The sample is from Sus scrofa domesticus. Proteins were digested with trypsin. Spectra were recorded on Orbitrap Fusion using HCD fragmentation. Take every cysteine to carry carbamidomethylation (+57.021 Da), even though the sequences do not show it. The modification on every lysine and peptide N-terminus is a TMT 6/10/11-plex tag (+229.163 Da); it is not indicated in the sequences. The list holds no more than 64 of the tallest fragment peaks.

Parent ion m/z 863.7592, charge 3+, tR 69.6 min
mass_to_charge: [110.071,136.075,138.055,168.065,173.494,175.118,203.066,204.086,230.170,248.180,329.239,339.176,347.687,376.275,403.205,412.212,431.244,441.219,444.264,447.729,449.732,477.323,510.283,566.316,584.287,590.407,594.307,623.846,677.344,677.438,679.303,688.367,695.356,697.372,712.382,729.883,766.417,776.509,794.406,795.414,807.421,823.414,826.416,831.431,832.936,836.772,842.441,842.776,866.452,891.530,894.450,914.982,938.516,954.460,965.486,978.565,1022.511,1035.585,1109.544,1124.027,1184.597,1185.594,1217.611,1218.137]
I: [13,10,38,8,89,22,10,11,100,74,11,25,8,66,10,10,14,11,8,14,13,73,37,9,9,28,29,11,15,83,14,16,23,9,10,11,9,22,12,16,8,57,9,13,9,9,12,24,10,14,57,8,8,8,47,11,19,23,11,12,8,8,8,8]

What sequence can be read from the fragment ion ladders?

Since the precursor at m/z 863.7592 has charge 3+, its neutral mass is 2588.256 Da.

The y ladder begins at 19.018 (water plus a proton) and is read from the C-terminus:
y1 376.275: +357.257 = K(+229.16)
y2 477.323: +101.048 = T
y3 590.407: +113.084 = L/I
y4 677.438: +87.031 = S
y5 776.509: +99.071 = V
y6 891.530: +115.021 = D
y7 978.565: +87.035 = S
y8 1035.585: +57.020 = G
From the final y ion to the whole peptide (MH+): 1553.68 = unidentified residues

b series, read from the N-terminus, starting from a proton (1.007):
b 431.244: +430.237 = a gap (could be N + S, after taking off the terminal +229.16, in either order)
b 594.307: +163.063 = Y
b 695.356: +101.049 = T
b 823.414: +128.058 = Q
b 894.450: +71.036 = A
b 965.486: +71.036 = A
b 1022.511: +57.025 = G
b 1109.544: +87.033 = S

Across the two ladders, b 1109.544 to the complement of y 1035.585: 445.14 = unidentified residues

So far the sequence reads <gap 430.237>YTQAAGS<gap 445.14>GSDVSLTK, with masses in place of the unread parts. L stands for leucine or isoleucine, which have the same mass.

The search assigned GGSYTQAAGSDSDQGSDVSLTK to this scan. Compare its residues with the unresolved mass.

- [TMT6plex]-GGS: calculated 430.238, observed 430.237
- DSDQ: calculated 445.144, observed 445.14
The whole peptide comes to 2588.261 Da, against 2588.256 measured.

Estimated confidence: firm
Fragment ions: immonium Y (136.08), internal SD (203.07), cleaved tag (230.17), y1 (376.28), b3 (431.24), y2 (477.32), a4 (566.32), y3 (590.41), b4 (594.31), b5-H2O (677.34), y4 (677.44), b5 (695.36), y5 (776.51), a6 (795.41), b6 (823.41), a7 (866.45), y6 (891.53), b7 (894.45), b8 (965.49), y7 (978.57), b9 (1022.51), y8 (1035.59), b10 (1109.54)